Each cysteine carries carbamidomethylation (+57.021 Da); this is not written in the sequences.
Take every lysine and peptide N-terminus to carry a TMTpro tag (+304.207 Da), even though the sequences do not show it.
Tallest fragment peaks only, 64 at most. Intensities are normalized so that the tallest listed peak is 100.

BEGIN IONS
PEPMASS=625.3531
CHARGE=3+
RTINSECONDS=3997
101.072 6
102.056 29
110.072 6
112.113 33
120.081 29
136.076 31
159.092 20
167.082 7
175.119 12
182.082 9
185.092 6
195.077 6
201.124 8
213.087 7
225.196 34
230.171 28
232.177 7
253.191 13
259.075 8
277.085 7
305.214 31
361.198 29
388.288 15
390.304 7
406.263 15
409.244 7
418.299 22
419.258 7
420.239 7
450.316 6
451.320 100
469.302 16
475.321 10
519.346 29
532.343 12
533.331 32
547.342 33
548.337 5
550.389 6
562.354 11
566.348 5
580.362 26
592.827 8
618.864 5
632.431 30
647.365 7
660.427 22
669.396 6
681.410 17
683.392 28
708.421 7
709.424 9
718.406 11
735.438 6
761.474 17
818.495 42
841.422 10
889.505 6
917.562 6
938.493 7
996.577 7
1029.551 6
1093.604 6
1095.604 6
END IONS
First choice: TLLEGVEM(+15.99)TEK
Probability: 99%
Mods: oxidation on M8
Elemental formula: C69[13C]14H142N14[15N]4O27S
Theoretical neutral mass: 1873.0364 Da
Cleavages seen: 9 of 10
Observed mass: 1873.037 Da
Peak labels:
m/z 451.320: y1+
m/z 580.362: y2+
m/z 681.410: y3+
m/z 406.263: b1+
m/z 519.346: b2+
m/z 632.431: b3+
m/z 761.474: b4+
m/z 818.495: b5+
m/z 917.562: b6+
m/z 562.354: y2-H2O+
m/z 102.056: imm. E
m/z 305.214: whole tag

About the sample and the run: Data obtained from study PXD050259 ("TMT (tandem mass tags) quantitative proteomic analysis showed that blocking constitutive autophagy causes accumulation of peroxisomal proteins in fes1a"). Sample organism: Arabidopsis thaliana. Experimental condition: material: seedlings; medium: MS solid medium. The sample was digested using trypsin. Tandem mass spectra were obtained on Q Exactive HF by means of HCD fragmentation.